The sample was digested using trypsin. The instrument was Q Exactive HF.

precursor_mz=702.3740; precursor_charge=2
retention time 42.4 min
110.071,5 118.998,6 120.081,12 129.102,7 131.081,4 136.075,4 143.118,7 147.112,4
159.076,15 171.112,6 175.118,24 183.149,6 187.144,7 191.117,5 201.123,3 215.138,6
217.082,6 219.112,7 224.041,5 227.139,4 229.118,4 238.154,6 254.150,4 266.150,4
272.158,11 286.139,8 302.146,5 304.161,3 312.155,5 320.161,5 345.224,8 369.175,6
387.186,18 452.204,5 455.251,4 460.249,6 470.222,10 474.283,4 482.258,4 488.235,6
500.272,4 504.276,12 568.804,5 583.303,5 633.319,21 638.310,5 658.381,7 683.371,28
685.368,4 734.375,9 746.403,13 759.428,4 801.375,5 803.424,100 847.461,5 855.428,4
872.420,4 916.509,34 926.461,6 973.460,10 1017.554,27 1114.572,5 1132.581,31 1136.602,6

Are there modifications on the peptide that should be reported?
No modifications to list.

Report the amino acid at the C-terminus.
It is arginine (R).

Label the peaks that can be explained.
| m/z | ion |
|---|---|
| 803.424 | y7 |
| 916.509 | y8 |
| 1132.581 | y10 |
| 1017.554 | y9 |
| 175.118 | y1 |
| 633.319 | y5 |
| 387.186 | b4 |
| 159.076 | b2 |
| 746.403 | y6 |
| 504.276 | y4 |
| 272.158 | b3 |
| 470.222 | b5-H2O |
| 286.139 | internal GLD |
| 187.144 | internal TL-CO |
| 143.118 | internal GL-CO |
| 171.112 | internal GL |
| 488.235 | b5 |
| 215.138 | internal TL |
| 369.175 | b4-H2O |
| 217.082 | internal DT |
| 583.303 | b6-H2O |
| 1114.572 | y10-H2O |
| 131.081 | a2 |
| 229.118 | internal LD |
| 500.272 | y9-H2O^2+ |
| 254.150 | b3-H2O |
| 201.123 | internal TV |
| 304.161 | y2 |

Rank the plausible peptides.
TGLDTLGIETVER
ID confidence: 0.99

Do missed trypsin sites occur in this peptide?
No missed cleavages.

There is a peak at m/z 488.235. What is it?
Assignment for m/z 488.235: b5, i.e. the first 5 residues (TGLDT), charge 1+.